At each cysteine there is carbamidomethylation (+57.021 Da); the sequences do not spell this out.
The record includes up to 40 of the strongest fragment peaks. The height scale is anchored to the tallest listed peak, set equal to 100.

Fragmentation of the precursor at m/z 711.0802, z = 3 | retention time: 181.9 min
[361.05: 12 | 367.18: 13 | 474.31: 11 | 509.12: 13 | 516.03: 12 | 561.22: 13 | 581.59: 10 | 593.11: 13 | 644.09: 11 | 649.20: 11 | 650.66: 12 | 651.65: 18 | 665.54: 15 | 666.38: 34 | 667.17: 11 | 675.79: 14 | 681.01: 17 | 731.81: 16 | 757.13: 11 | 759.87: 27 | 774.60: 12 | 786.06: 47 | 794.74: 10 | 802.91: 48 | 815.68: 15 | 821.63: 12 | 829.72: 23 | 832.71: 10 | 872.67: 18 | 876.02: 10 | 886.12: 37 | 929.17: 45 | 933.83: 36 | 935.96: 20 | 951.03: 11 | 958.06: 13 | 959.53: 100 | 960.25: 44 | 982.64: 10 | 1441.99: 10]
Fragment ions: 731.81: y7, 802.91: y8 +A, 681.01: y14^2, 786.06: y16^2 +PL, 829.72: y17^2 +S, 886.12: y18^2 +I, 959.53: y19^2 +F, 474.31: b4, 665.54: b13^2, 872.67: b17^2, 929.17: b18^2 +L, 951.03: y19-H2O^2
Potential peptides:
1) NVFISPLSISSALAMVLLGAK (0.90)
Mods: none
Mass error: +3.1 ppm
Matched intensity: 47%
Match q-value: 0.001
Protein: Serpin B6 (SERPINB6, O02739)
Taxon: Bos taurus
Measured neutral mass: 2130.219 Da

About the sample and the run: The sample material stems from Bos taurus. Recorded for this sample: material: brain cortex; health: healthy; treatment: aged (16-24 years). Protein digestion was performed with trypsin. Measured on LTQ Orbitrap (CID). Fragment masses are of low resolution, good to about 0.5 m/z.